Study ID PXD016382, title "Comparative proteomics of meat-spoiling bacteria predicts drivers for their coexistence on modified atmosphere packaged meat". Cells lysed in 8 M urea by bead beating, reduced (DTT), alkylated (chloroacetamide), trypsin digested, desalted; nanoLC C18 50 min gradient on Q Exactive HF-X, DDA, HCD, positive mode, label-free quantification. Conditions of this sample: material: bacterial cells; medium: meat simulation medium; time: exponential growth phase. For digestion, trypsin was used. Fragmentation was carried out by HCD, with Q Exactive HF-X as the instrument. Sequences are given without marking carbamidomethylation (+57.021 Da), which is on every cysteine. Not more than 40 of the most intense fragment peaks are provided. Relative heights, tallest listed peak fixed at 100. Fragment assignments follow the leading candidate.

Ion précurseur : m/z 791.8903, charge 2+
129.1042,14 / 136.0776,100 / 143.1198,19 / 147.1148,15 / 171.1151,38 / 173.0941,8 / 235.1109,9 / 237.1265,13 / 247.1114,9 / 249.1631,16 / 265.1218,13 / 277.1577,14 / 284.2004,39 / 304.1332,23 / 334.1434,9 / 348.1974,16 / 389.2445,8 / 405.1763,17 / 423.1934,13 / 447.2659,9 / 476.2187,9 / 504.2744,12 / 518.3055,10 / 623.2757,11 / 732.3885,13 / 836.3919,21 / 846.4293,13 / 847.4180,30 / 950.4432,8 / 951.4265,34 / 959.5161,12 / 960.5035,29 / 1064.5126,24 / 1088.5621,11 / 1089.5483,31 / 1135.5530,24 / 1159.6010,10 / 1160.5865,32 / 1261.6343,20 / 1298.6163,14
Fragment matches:
147.1148,y1 +K
389.2445,y3 +LE
504.2744,y4 +D
732.3885,y6 +LN[Deamidated]
847.4180,y7 +D
960.5035,y8 +I
1089.5483,y9 +E
1160.5865,y10 +A
1261.6343,y11 +T
423.1934,b4
623.2757,b6 +AE
129.1042,y1-18
304.1332,b3-18
476.2187,b5-18
173.0941,int. TA
237.1265,int. YT-28
247.1114,int. YT-18
265.1218,int. YT
136.0776,immonium Y
Sequence: ASYTAEIDLN[Deamidated]DLEK
Confidence: high
Mods: deamidation on N10
Elemental formula: C68H107N15O28
Error: +15.8 ppm
Neutral mass: 1581.766 Da
Residues whose order the peaks leave open: A1-Y3, L9-N10, L12-E13